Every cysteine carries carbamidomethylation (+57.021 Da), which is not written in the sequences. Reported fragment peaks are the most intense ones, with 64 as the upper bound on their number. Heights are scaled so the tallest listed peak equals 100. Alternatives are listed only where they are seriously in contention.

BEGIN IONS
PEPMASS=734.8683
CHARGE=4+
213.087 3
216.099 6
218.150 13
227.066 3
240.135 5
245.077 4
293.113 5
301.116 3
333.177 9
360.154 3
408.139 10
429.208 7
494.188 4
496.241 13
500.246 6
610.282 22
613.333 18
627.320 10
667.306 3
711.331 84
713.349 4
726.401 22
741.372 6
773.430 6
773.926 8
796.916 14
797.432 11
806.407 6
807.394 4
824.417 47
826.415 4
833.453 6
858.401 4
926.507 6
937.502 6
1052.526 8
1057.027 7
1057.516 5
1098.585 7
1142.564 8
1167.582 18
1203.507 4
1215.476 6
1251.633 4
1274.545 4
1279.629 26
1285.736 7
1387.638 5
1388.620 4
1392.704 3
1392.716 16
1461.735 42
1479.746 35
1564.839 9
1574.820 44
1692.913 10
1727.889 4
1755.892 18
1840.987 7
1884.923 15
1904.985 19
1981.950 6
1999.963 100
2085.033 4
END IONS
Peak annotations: 218.150 [y2]; 333.177 [y3]; 496.241 [y4]; 610.282 [y5]; 711.331 [y6]; 824.417 [y7]; 937.502 [y8]; 1052.526 [y9]; 429.208 [b4]; 500.246 [b5]; 613.333 [b6]; 1142.564 [b11]; 1279.629 [b12]; 1392.716 [b13]; 1479.746 [b14]; 796.916 [b15²⁺]; 1755.892 [b16]; 1884.923 [b17]; 1999.963 [b18]; 1057.027 [b19²⁺]; 806.407 [y7-H2O]; 807.394 [y7-NH3]; 1461.735 [b14-H2O]; 1574.820 [b15-H2O]; 1981.950 [b18-H2O]; 1251.633 [a12]; 1727.889 [a16]; 216.099 [internal TN]; 227.066 [internal ED-H2O]; 245.077 [internal ED]; 293.113 [internal YE]; 301.116 [internal AND]; 408.139 [internal YED]; 494.188 [internal TNYD]
Candidate sequences:
#1 KANDAILASEEHLSIYEDLLTNYDAK 99%
Formula: C129H202N32O46
Calculated mass: 2935.4451 Da
Matched intensity: 74%
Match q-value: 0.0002
Neutral mass: 2935.444 Da
Stretches of unproven order: K1-D4, L7-E11, A25-K26

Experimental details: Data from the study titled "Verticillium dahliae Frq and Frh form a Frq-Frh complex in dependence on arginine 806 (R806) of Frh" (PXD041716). Species of origin: Verticillium dahliae JR2. Mycelia grown 2 days in simulated xylem medium in light; GFP-trap pull-down; chloroform-methanol extraction; trypsin digestion with RapiGest; StageTip cleanup; LC-MS/MS on Q Exactive HF (HCD); MaxQuant/Perseus label-free analysis. Sample details: strain: JR2; material: mycelium; medium: simulated xylem medium; time: 2 days; extract: GFP pull-down eluate. The protein sample was treated with trypsin for digestion. Recorded on Q Exactive HF. These are deconvoluted peaks, so an ion of higher charge, the precursor included, can appear at its 1+ m/z.